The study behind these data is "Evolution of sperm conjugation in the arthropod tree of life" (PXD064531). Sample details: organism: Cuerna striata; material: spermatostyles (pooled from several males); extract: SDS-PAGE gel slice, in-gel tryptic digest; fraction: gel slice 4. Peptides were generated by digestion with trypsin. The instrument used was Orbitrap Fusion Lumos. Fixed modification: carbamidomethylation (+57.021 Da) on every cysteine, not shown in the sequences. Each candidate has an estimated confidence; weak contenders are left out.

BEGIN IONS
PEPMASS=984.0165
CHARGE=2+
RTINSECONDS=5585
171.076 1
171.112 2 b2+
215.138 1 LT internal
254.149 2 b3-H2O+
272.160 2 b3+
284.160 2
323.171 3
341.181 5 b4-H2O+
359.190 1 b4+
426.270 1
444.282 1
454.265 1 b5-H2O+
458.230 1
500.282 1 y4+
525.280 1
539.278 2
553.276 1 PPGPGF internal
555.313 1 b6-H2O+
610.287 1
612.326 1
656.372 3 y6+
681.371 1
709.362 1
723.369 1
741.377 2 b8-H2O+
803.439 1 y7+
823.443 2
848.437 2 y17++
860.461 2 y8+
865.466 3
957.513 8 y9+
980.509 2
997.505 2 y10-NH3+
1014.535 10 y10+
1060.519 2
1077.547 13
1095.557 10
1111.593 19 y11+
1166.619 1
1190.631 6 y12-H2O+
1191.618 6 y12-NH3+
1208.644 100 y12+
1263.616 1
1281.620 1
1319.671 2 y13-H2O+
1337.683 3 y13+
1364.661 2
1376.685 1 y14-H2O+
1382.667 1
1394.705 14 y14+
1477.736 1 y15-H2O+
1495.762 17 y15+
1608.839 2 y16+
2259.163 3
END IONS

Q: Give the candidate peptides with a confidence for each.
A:
- GLTSLTGEPPGPGFGVRPDL | firm, 99%

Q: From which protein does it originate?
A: NADH dehydrogenase [ubiquinone] flavoprotein 2, mitochondrial (g.16260, A0A1B6FPB4, Cuerna arida), residues 222 to 241.

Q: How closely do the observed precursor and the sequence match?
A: The calculated value is m/z 984.0153, and the resulting error is +1.2 ppm.

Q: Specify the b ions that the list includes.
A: b2, b3 and b4.

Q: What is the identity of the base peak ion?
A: That's y12+ at m/z 1208.644, in other words the last 12 residues (PPGPGFGVRPDL), charge 1+.